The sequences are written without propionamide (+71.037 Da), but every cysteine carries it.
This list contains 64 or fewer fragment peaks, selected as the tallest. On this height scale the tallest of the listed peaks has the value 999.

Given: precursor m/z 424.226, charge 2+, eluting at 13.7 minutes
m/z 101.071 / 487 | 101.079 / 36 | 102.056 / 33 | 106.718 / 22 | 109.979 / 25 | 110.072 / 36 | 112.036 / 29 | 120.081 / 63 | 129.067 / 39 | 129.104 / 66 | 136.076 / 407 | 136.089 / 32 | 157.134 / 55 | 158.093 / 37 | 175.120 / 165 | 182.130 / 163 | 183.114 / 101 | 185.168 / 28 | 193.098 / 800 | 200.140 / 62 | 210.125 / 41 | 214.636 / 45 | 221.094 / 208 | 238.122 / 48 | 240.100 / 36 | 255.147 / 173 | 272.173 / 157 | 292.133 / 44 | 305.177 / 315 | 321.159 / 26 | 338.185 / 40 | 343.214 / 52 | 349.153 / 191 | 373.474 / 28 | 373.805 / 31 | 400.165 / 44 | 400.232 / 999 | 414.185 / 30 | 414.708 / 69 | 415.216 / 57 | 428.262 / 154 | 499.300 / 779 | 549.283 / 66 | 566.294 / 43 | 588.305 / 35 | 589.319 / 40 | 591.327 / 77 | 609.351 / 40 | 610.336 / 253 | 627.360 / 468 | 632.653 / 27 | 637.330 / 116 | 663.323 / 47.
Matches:
* GYQVGAPR (confidence 99%)
PTMs: none
Molecular formula: C37H58N12O11
Theoretical neutral mass: 846.4348 Da
Share of listed intensity explained: 71%
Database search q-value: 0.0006
Source protein: 4-hydroxy-tetrahydrodipicolinate synthase (dapA, A0A1M6B6J5)
Location: 263-270
Interpreted peaks:
101.07,immonium Q
129.07,int(GA)
136.08,immonium Y
158.09,y1-NH3
175.12,y1
193.10,a2
221.09,b2
255.15,y2-NH3
272.17,y2
292.13,int(YQ)
321.16,a3
343.21,y3
349.15,b3
400.23,y4
499.30,y5
610.34,y6-NH3
627.36,y6

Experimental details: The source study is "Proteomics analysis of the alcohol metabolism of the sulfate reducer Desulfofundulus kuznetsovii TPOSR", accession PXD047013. The sample under study is from Desulfofundulus sp. TPOSR. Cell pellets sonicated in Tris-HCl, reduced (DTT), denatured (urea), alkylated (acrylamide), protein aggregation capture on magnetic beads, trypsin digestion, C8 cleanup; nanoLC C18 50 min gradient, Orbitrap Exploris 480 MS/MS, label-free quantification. Sample details: strain: TPOSR (DSM 110707); genome: GCF_011393055.1; material: cells; treatment: lactate (20 mM) as electron donor; time: mid-exponential phase. Protein cleavage by trypsin. Instrument used: Orbitrap Exploris 480. Fragmentation used: HCD.